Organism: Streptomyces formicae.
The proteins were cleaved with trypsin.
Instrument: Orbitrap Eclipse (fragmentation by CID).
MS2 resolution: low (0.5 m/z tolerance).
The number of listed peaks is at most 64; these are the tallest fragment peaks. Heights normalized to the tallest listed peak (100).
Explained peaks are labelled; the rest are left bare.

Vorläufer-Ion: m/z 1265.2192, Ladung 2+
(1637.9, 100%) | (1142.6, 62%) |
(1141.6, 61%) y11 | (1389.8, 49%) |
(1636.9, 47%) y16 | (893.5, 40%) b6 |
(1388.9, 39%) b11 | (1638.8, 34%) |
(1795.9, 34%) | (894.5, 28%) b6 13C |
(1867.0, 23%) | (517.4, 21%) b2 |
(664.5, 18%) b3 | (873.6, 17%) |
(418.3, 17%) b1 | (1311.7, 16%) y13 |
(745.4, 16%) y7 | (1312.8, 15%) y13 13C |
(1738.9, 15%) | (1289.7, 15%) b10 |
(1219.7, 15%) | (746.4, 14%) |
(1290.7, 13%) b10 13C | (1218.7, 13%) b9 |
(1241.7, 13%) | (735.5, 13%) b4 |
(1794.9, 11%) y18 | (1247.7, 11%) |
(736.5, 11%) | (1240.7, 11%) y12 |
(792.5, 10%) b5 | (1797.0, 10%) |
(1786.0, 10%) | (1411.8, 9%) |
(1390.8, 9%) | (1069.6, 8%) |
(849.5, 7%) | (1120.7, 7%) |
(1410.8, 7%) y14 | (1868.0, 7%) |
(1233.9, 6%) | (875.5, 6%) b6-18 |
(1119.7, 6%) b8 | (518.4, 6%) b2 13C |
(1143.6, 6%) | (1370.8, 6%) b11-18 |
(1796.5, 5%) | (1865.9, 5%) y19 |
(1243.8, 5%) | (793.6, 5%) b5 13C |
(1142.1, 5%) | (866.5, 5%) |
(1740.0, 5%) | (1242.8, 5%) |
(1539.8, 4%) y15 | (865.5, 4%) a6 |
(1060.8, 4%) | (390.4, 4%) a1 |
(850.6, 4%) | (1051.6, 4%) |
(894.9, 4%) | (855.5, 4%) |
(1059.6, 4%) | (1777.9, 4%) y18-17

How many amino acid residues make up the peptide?
Peptide length = 22 residues.

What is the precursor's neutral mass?
M = (m/z − 1.00728) × 2 = 2528.424 Da.

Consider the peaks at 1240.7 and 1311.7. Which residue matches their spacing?
The gap is 71.0, which matches alanine (A), residue mass 71.0.

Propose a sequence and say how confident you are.
[TMTpro]-LVFAGTPEVAVPALDALIASDR
Est. probability: 99%

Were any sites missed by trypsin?
No missed sites.

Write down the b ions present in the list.
b1, b2, b3, b4, b5, b6, b8, b9, b10 and b11.